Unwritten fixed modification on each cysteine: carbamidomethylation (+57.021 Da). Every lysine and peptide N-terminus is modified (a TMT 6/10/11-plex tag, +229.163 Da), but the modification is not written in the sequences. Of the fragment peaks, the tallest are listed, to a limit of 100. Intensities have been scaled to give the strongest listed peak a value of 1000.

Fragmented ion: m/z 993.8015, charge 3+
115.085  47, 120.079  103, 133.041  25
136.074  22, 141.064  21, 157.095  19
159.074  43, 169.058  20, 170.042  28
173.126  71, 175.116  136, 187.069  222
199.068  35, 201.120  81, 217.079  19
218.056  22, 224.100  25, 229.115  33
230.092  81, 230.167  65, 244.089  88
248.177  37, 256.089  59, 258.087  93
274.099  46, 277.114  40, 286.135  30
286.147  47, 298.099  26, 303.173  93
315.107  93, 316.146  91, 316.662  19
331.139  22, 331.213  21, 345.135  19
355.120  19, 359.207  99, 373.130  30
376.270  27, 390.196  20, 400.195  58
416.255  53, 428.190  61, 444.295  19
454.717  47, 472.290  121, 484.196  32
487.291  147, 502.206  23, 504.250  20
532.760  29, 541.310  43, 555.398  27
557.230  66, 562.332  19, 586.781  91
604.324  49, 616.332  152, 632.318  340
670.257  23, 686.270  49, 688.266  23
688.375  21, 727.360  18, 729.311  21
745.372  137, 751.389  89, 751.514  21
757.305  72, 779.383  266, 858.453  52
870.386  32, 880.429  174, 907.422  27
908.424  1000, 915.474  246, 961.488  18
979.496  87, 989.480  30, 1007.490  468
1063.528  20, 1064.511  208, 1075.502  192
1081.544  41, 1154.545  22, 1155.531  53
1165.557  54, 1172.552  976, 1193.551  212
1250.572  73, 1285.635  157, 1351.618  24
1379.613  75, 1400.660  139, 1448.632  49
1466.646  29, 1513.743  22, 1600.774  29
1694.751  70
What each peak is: 175.12 = y1 +R; 303.17 = y2 +Q; 416.26 = y3 +I; 487.29 = y4 +A; 616.33 = y5 +E; 745.37 = y6 +E; 858.45 = y7 +L; 915.47 = y8 +G; 1075.50 = y9 +C; 1172.55 = y10 +P; 586.78 = y10++; 1285.64 = y11 +L; 1400.66 = y12 +D; 1513.74 = y13 +L; 1600.77 = y14 +S; 359.21 = b1 +E; 472.29 = b2 +L; 632.32 = b3 +C; 779.38 = b4 +F; 908.42 = b5 +E; 1007.49 = b6 +V; 1064.51 = b7 +G; 1193.55 = b8 +E; 1250.57 = b9 +G; 1379.61 = b10 +E; 1466.65 = b11 +S; 1694.75 = b13 +LD; 286.15 = y2-NH3; 727.36 = y6-H2O; 1154.55 = y10-H2O; 1155.53 = y10-NH3; 989.48 = b6-H2O; 1448.63 = b11-H2O; 331.21 = a1; 444.30 = a2; 604.32 = a3; 751.39 = a4; 880.43 = a5; 979.50 = a6; 1165.56 = a8; 1351.62 = a10; 157.10 = internal VG; 159.07 = internal GE-CO; 169.06 = internal GE-H2O; 173.13 = internal SL-CO; 187.07 = internal GE; 199.07 = internal ES-H2O; 201.12 = internal SL; 217.08 = internal ES; 218.06 = internal CG; 229.12 = internal EV; 230.09 = internal PC-CO; 244.09 = internal GEG; 256.09 = internal GES-H2O; 258.09 = internal PC; 274.10 = internal GES; 277.11 = internal FE; 286.14 = internal EVG; 315.11 = internal PCG; 316.15 = internal SLD; 331.14 = internal CGL; 373.13 = internal GEGE; 428.19 = internal LPCG; 557.23 = internal PCGLE; 686.27 = internal PCGLEE; 120.08 = immonium F; 133.04 = immonium C(cam); 230.17 = whole tag
Interpretation: ELCFEVGEGESLDLPCGLEEAIQR
Probability correct: 0.99
Could also be: none in contention
Modified residues: only the fixed ones
Chemical formula: C124[13C]4H204N31[15N]O45S2
Mass error: -12.7 ppm
Explained intensity: 90%
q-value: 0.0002
Species: Mus musculus
Order not shown by the fragments: none

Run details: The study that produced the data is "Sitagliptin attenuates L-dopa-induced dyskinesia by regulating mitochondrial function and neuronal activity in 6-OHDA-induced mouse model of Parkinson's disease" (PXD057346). Source species: Mus musculus. Conditions of this sample: run type: fraction series; material: striatum; mixed conditions: vehicle + L-dopa and sitagliptin + L-dopa; fraction: fraction 09. Enzymatic digestion was performed using trypsin. Fragmentation by HCD; spectra measured on Orbitrap Exploris 240.